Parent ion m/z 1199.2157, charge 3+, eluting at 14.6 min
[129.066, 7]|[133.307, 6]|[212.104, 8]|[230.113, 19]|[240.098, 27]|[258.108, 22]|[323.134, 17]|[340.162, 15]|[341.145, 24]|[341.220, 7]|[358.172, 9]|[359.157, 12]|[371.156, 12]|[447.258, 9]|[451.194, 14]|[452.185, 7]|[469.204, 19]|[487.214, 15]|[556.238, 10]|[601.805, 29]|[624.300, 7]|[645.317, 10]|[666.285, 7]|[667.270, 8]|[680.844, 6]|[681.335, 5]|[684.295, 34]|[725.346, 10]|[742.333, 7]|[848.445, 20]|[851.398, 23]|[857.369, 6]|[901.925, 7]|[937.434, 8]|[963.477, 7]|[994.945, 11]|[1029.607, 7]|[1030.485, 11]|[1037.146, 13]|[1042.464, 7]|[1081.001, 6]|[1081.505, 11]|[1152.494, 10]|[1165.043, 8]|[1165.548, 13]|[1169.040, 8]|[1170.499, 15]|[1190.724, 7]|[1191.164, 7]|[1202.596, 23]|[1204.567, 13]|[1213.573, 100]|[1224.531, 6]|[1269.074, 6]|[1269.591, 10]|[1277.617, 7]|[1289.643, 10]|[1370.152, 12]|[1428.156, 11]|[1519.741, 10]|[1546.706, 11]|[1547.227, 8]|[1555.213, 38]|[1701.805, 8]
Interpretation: EQTQPSADGQQPPATAGETPDEASPAADGKTDKASAA
Chance of being right: 99%
PTMs: none; Theoretical neutral mass: 3594.6194 Da; Error: +1.6 ppm; Protein: PDZ domain-containing protein (Amuc_0119, B2ULS0); Measured neutral mass: 3594.625 Da; Stretches of unproven order: E1-Q2, P5-A7, G9-Q10, P13-A14, G17-E18, P20-E22, P25-A27, G29-D32, K33-A37
Matched peaks:
- 1213.57: y26(2+)
- 1555.21: y33(2+)
- 601.81: y13(2+)
- 240.10: b2-18
- 341.15: b3-18
- 1202.60: y13
- 851.40: y18(2+)
- 258.11: b2
- 848.45: y9
- 469.20: b4-18
- 230.11: a2
- 1170.50: b11
- 487.21: b4
- 340.16: int. QTQ-18
- 1165.55: y25(2+) isotope
- 1204.57: y26-18(2+)
- 359.16: b3
- 1370.15: y29(2+)
- 371.16: int. PSAD
- 1081.51: y23(2+) isotope
- 994.95: y21(2+)
- 1546.71: y33-17(2+)
- 1030.49: y22(2+)
- 556.24: int. PSADGQ
- 1152.49: b11-18
- 645.32: y14(2+)
- 1289.64: y14
- 447.26: y5
- 358.17: int. QTQ
- 1701.81: y18
- 1165.04: y25(2+)
- 901.93: y19(2+)
- 963.48: y10
- 1042.46: b10
- 129.07: int. AG
- 1277.62: y27(2+)
- 742.33: b7
- 680.84: y15(2+)
- 1081.00: y23(2+)
- 857.37: b8
- 1269.07: y27-17(2+)

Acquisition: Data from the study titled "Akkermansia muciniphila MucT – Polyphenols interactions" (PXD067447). Source species: Akkermansia muciniphila ATCC BAA-835. Sample conditions: strain: MucT (ATCC BAA-835); material: cells; medium: basal medium; treatment: vehicle control; time: 21 h. The proteins were cleaved with trypsin. Instrument: Orbitrap Exploris 480; fragmentation: HCD.